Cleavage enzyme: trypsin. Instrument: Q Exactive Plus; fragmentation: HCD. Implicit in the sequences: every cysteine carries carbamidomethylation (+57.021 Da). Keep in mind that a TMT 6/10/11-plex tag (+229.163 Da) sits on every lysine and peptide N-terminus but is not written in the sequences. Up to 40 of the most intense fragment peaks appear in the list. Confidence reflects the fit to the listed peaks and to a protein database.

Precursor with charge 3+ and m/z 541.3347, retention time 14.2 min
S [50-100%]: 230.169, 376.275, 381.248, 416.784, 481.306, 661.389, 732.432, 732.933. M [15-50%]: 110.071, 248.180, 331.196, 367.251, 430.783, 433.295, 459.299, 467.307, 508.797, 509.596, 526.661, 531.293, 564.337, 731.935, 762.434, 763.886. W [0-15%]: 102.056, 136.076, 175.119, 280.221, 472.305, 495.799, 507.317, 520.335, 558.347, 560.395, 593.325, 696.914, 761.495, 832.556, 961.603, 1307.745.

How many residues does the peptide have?
Residues: 9.

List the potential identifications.
KSSVTPGMK
Posterior probability: 99%

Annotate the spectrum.
| m/z | ion |
|---|---|
| 661.389 | y4 |
| 230.169 | whole tag |
| 481.306 | b5²⁺ |
| 376.275 | y1 |
| 381.248 | b3²⁺ |
| 430.783 | b4²⁺ |
| 564.337 | y3 |
| 331.196 | y4²⁺ |
| 762.434 | y5 |
| 961.603 | b5 |
| 507.317 | y2 |
| 558.347 | b7²⁺ |
| 472.305 | b5-H2O²⁺ |
| 761.495 | b3 |

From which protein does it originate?
High mobility group protein HMG-I/HMG-Y (HMGA1, A0A8V1A865), residues 149 to 157.

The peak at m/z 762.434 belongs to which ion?
At m/z 762.434 the ion is y5, which denotes the last 5 residues (TPGMK), charge 1+.

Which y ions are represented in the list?
y1, y2, y3, y4 and y5.